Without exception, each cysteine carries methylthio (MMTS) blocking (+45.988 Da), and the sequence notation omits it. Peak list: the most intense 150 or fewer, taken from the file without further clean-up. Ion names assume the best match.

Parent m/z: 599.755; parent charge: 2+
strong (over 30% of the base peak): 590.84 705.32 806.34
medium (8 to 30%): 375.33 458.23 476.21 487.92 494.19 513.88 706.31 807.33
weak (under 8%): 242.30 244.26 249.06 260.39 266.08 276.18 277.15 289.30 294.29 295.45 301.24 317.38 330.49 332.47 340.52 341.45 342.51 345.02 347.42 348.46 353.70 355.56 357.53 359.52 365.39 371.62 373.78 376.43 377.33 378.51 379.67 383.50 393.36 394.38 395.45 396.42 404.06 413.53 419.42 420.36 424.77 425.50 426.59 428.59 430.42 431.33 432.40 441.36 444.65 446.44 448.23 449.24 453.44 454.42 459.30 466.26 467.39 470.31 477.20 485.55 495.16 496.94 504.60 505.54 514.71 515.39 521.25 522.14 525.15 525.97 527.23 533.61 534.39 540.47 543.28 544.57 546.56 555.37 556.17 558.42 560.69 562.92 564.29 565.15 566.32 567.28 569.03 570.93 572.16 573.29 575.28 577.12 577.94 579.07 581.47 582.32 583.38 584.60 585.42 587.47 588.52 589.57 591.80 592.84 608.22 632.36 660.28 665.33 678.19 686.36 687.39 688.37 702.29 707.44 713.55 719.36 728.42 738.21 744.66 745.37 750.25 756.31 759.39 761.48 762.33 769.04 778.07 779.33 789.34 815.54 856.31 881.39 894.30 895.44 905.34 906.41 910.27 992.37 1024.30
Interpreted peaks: 420.36 (y3 +MNR) | 705.32 (y6 +PST) | 806.34 (y7 +T) | 905.34 (y8 +V) | 453.44 (y8^2) | 496.94 (y9^2 +S) | 294.29 (b3 +CGS) | 393.36 (b4 +V) | 494.19 (b5 +T) | 487.92 (y9-H2O^2) | 276.18 (b3-H2O) | 375.33 (b4-H2O) | 476.21 (b5-H2O) | 466.26 (a5) | 590.84 (p-H2O^2) | 376.43 (b4-H2O iso1) | 394.38 (b4 iso1) | 477.20 (b5-H2O iso1) | 495.16 (b5 iso1) | 706.31 (y6 iso1) | 807.33 (y7 iso1) | 906.41 (y8 iso1)
Putative IDs: {"CGSVTPSTMNR": "very high, 99%"}
Modified residues: only the fixed ones
Molecular formula: C45H79N15O17S3
Monoisotopic mass: 1197.4940 Da
Share of listed intensity explained: 68%
Backbone bonds with an ion: 5 of 10
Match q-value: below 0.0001
Protein's organism: Bemisia tabaci
Neutral mass: 1197.495 Da
Order not fixed by the main ion series: C1-G2, P6-T8, M9-R11

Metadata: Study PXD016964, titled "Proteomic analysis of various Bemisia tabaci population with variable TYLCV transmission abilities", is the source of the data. Sample organism: Bemisia tabaci. Experimental condition: material: whole adult insects; medium: cotton seedlings. Digestion protease: trypsin. The data come from LTQ Orbitrap Velos. Fragment masses are of low resolution, good to about 0.5 m/z.